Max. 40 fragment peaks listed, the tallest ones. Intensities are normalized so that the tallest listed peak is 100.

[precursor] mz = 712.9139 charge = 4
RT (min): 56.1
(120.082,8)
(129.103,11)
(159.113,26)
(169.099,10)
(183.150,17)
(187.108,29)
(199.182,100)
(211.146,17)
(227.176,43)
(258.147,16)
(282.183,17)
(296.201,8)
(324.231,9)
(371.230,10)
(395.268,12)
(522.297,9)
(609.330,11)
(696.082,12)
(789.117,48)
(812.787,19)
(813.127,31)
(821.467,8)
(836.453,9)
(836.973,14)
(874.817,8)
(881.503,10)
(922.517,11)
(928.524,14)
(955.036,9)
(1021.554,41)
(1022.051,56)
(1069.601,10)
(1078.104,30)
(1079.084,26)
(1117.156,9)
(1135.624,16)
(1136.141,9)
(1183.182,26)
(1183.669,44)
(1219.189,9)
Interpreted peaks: 522.297 -> y4, 609.330 -> y5, 836.453 -> y14(2+), 928.524 -> y16(2+), 1021.554 -> y18(2+), 1078.104 -> y19(2+), 1183.182 -> y21(2+), 789.117 -> y21(3+), 812.787 -> y22(3+), 874.817 -> y24(3+), 227.176 -> b2, 1069.601 -> y19-17(2+), 296.201 -> b3-18, 395.268 -> b4-18, 199.182 -> a2, 159.113 -> int. SV-28, 169.099 -> int. AP, 183.150 -> int. PL-28, 187.108 -> int. SV, 211.146 -> int. PL, 258.147 -> int. SVA, 282.183 -> int. APL, 324.231 -> int. PLL, 371.230 -> int. LSVA, 120.082 -> Imm-F, 813.127 -> y22(3+)+i, 1022.051 -> y18(2+)+i
Best candidate: ILSVAPLLGEAIIRIHEDLSVSKLFD 0.90
Precursor mass error: +5.4 ppm | Explained intensity: 77% | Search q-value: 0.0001 | Protein: Ribose-phosphate pyrophosphokinase (prs, A0A1M6CUL5) | Location: 310-335 | Neutral mass: 2847.626 Da | Residues whose order the peaks leave open: S3-V4, P6-L7, G9-E10, A11-I12, I13-V21, K23-D26

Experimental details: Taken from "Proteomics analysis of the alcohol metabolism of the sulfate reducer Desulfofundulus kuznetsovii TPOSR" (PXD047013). Sample species: Desulfofundulus sp. TPOSR. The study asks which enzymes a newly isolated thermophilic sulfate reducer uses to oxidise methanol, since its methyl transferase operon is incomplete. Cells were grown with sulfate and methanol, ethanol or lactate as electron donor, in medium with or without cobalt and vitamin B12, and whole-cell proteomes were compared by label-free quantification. Sample conditions: strain: TPOSR (DSM 110707); genome: GCF_011393055.1; material: cells; treatment: lactate (20 mM) as electron donor; time: mid-exponential phase. The enzyme used for digestion was trypsin. Fragmentation by HCD; spectra measured on Orbitrap Exploris 480.